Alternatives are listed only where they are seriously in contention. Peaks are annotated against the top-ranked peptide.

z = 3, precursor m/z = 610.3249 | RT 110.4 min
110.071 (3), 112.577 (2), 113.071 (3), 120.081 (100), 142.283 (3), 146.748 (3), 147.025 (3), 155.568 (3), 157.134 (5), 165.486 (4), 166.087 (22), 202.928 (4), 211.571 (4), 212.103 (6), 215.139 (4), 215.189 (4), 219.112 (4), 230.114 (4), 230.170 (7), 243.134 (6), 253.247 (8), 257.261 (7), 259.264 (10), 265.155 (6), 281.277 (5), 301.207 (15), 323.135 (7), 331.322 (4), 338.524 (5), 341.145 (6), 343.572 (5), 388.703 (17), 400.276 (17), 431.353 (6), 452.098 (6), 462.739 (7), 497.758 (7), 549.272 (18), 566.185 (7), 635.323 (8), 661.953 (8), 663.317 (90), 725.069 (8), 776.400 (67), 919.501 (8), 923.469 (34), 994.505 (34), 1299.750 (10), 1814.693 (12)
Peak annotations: 166.087 y1; 265.155 y2; 301.207 b1; 400.276 b2; 549.272 b3; 663.317 b4; 776.400 b5; 923.469 b6; 994.505 b7; 635.323 a4; 212.103 internal GAT-H2O; 215.139 internal LE-CO; 219.112 internal FA; 230.114 internal GAT; 243.134 internal LE; 120.081 imm. F; 230.170 intact tag
Plausible peptides:
  [+229.1629]-AVC[+45.9877]NLFALEGATVVF: 0.90
Protein match: NADPH-dependent aldehyde reductase 1 (KIW84_030484, A0A9D4XPH4)
Protein positions: 57-71

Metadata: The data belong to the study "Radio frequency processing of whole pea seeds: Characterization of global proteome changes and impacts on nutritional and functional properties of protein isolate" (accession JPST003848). Biological source: Lathyrus oleraceus subsp. oleraceus. Experimental condition: material: seed protein isolate. Digestion enzyme: trypsin. The mass spectrometer used for acquisition was Q Exactive.